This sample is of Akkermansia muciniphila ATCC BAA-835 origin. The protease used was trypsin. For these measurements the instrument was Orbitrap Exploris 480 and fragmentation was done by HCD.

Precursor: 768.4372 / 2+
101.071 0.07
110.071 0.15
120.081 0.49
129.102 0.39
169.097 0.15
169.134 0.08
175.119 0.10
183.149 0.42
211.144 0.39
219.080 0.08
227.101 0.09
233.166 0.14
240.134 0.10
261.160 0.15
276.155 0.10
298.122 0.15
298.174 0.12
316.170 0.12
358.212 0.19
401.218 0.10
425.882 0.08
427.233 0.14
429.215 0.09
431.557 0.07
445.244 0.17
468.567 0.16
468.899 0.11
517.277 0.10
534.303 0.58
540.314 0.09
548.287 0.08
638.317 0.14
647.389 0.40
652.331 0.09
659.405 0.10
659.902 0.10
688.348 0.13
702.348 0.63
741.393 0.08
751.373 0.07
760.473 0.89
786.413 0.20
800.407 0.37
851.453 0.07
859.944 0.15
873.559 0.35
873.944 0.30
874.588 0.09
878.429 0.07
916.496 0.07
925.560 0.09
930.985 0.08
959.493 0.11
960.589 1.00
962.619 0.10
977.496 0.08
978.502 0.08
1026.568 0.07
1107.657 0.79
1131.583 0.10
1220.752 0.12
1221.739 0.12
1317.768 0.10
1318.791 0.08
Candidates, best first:
* MSPLFSIIIPVYR - 0.99
Mods: none; Chemical formula: C74H118N16O17S; Calculated mass: 1534.8582 Da; Error: +1.1 ppm; Share of listed intensity explained: 54%; Bond coverage: 9 of 12; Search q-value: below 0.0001; Protein: Glycosyl transferase family 2 (Amuc_2094, B2UPM5); Residues: 1-13; Neutral mass: 1534.860 Da
Assigned peaks: 175.119 y1, 534.303 y4, 647.389 y5, 760.473 y6, 873.559 y7, 960.589 y8, 1107.657 y9, 1220.752 y10, 659.405 y11++, 219.080 b2, 429.215 b4, 517.277 y4-NH3, 298.122 b3-H2O, 183.149 internal-PL-CO, 211.144 internal-PL, 233.166 internal-LF-CO, 261.160 internal-LF, 358.212 internal-PLF, 445.244 internal-SPLF, 120.081 immonium F, 659.902 y11++ isotope